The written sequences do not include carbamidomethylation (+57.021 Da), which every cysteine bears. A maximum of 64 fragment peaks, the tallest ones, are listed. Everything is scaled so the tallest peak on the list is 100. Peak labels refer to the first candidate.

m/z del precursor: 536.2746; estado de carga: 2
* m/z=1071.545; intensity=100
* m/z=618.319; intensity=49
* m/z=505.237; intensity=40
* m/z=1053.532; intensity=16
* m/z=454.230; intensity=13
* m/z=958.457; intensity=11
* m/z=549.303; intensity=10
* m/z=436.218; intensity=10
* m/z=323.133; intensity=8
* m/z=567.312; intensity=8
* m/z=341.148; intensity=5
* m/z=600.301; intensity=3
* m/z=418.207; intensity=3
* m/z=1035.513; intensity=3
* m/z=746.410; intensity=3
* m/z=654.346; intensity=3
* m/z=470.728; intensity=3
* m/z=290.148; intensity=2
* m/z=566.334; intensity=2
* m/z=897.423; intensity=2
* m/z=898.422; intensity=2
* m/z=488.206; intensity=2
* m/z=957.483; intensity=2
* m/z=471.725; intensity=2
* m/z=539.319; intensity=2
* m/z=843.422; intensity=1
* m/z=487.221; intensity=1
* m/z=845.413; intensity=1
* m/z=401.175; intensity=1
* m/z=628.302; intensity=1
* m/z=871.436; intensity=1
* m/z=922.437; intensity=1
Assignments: 290.148 (y2 +DR); 418.207 (y3 +Q); 505.237 (y4 +S); 618.319 (y5 +L); 746.410 (y6 +K); 958.457 (y8 +N(-nh3)D); 454.230 (b4); 567.312 (b5 +L); 654.346 (b6 +S); 897.423 (b8 +QD); 401.175 (y3-NH3); 487.221 (y4-H2O); 488.206 (y4-NH3); 600.301 (y5-H2O); 843.422 (y7-H2O); 470.728 (y8-H2O^2); 436.218 (b4-H2O); 549.303 (b5-H2O); 539.319 (a5); 1071.545 (parent); 341.148 (int(N(-nh3)DK)); 898.422 (b8 iso1)
Likeliest peptide: IN(-nh3)DKLSQDR
Certainty: favoured
Precursor neutral mass: 1070.535 Da

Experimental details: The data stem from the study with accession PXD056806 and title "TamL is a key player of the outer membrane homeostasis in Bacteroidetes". Derived from Flavobacterium johnsoniae. Experimental condition: medium: CYE medium. The protein sample was treated with trypsin for digestion. Instrument of acquisition: timsTOF Pro.